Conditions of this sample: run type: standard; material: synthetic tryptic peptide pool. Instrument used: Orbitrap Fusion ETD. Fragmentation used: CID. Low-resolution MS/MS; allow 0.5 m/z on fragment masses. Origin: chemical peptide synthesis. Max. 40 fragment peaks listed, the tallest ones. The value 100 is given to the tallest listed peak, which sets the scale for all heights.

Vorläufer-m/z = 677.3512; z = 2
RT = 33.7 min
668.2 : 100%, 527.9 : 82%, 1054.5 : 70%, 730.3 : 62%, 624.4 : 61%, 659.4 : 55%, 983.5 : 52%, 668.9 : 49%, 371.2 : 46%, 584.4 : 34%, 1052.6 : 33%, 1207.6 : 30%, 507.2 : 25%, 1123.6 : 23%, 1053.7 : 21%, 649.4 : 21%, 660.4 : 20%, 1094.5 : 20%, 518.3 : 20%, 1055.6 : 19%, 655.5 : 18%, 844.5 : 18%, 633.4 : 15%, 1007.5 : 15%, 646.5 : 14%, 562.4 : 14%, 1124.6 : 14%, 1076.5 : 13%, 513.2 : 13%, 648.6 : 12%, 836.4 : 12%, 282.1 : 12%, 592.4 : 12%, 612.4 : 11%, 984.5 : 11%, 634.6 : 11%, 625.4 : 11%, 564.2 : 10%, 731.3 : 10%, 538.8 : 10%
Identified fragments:
- b3, 371.2
- b4, 518.3
- y6, 624.4
- y6 13C, 625.4
- precursor-H2O++, 668.2
- b6, 730.3
- b6 13C, 731.3
- y8, 836.4
- b8, 844.5
- y9, 983.5
- y9 13C, 984.5
- b9, 1007.5
- b10-H2O, 1076.5
- b10, 1094.5
- b11, 1207.6
Proposed peptide: RVDFPDGGYSLK (99%)
Molecular formula: C61H92N16O19 | Monoisotopic mass: 1352.6725 Da | Precursor mass error: +11.4 ppm | Explained intensity: 44% | Bond coverage: 7 of 11 | Observed mass: 1352.688 Da | Order not fixed by the main ion series: R1-D3, P5-D6